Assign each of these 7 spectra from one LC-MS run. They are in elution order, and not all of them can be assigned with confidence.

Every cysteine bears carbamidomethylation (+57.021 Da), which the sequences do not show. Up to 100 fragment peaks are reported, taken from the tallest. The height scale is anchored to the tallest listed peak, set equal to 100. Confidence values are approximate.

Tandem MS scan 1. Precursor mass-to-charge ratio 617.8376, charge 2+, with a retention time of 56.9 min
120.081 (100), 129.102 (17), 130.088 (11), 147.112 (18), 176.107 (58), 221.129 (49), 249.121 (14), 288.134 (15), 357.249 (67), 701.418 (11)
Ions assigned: 147.112 (y1), 357.249 (y3), 701.418 (y7), 249.121 (b2), 129.102 (y1-H2O), 130.088 (y1-NH3), 288.134 (b3-H2O), 221.129 (a2), 120.081 (immonium F)
Best candidate: FTGVEGSTVPIK, 45% or FTGVEGSTVPLK, 45%
Mass alone cannot separate the I and L versions.

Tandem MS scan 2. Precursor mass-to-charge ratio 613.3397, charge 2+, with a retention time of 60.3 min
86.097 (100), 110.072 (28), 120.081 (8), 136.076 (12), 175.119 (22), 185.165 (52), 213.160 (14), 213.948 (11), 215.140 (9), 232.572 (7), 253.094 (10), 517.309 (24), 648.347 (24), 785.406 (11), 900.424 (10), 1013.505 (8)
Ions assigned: 175.119 (y1), 517.309 (y5), 648.347 (y6), 785.406 (y7), 900.424 (y8), 1013.505 (y9), 213.160 (b2), 185.165 (a2), 215.140 (internal LT), 253.094 (internal DH), 86.097 (immonium L/I), 110.072 (immonium H)
Best candidate: VILDHMAGLTR, 99%
Mods: none
Precursor error: -0.0 ppm

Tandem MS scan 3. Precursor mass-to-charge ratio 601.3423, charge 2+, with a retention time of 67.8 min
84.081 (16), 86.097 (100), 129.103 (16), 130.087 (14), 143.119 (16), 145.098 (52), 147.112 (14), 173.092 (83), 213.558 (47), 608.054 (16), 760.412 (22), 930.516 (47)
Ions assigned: 147.112 (y1), 760.412 (y8), 930.516 (y10), 173.092 (b2), 129.103 (y1-H2O), 130.087 (y1-NH3), 145.098 (a2), 84.081 (immonium K-NH3), 86.097 (immonium L/I)
Best candidate: TAVGIDIGGTGIK, 90%
Mods: none
Precursor error: -1.1 ppm

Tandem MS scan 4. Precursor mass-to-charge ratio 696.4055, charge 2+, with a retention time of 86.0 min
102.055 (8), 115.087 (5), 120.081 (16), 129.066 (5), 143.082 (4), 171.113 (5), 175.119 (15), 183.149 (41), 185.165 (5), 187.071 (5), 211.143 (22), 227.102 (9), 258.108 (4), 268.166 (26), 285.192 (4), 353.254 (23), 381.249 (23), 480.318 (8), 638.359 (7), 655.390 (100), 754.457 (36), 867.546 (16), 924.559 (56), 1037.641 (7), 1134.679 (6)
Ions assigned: 175.119 (y1), 655.390 (y7), 754.457 (y8), 867.546 (y9), 924.559 (y10), 1037.641 (y11), 1134.679 (y12), 129.066 (b2), 258.108 (b3), 638.359 (b7), 115.087 (internal AA-CO), 143.082 (internal AA), 171.113 (internal LG), 183.149 (internal PL-CO), 187.071 (internal GE), 211.143 (internal PL), 227.102 (internal EP), 268.166 (internal PLG), 381.249 (internal PLGL), 480.318 (internal PLGLV), 102.055 (immonium E)
Best candidate: AGEPLGLVPAGLAAR, 99%
Mods: none
Precursor error: +2.3 ppm

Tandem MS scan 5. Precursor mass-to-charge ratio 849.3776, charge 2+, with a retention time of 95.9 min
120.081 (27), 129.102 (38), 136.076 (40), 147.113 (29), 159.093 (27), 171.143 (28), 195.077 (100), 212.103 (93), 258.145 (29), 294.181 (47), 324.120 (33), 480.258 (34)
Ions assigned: 147.113 (y1), 294.181 (y2), 480.258 (y3), 212.103 (b2), 129.102 (y1-H2O), 195.077 (b2-NH3), 324.120 (b3-NH3), 120.081 (immonium F), 159.093 (immonium W)
Best candidate: NPEATAEAFDGDWFK, 90%
Mods: none
Precursor error: +2.2 ppm

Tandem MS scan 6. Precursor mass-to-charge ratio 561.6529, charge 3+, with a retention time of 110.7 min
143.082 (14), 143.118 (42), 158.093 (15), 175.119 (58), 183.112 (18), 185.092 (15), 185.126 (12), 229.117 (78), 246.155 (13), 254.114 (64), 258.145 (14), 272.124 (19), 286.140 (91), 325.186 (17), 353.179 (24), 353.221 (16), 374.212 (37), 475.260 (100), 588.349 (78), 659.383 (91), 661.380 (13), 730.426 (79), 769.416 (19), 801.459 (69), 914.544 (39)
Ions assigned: 175.119 (y1), 246.155 (y2), 374.212 (y3), 475.260 (y4), 588.349 (y5), 659.383 (y6), 730.426 (y7), 801.459 (y8), 914.544 (y9), 229.117 (b2), 286.140 (b3), 769.416 (b8), 158.093 (y1-NH3), 258.145 (a3), 143.082 (internal AA), 185.092 (internal PS), 254.114 (internal PSS-H2O), 272.124 (internal PSS)
Best candidate: LDGIPSSVLAAALTQAR, 99%
Mods: none
Precursor error: +0.3 ppm

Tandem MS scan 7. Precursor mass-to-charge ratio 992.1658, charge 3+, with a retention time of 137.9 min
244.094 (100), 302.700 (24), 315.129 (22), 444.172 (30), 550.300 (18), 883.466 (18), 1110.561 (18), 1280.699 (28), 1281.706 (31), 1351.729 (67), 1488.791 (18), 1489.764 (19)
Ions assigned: 550.300 (y4), 883.466 (y7), 1280.699 (y11), 1351.729 (y12), 1488.791 (y13), 244.094 (b3), 315.129 (b4), 444.172 (b5), 1281.706 (y11+i)
Best candidate: DAGAELSAVEAETLEHAGLVQYAVIFDR, 90%
Mods: none
Precursor error: +1.2 ppm

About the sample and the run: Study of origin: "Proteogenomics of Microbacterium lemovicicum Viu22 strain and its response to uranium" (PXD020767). Derived from Microbacterium sp. LEw-1055. Sample conditions: strain: Viu22. Protease: trypsin. Tandem mass spectra were obtained on Q Exactive HF.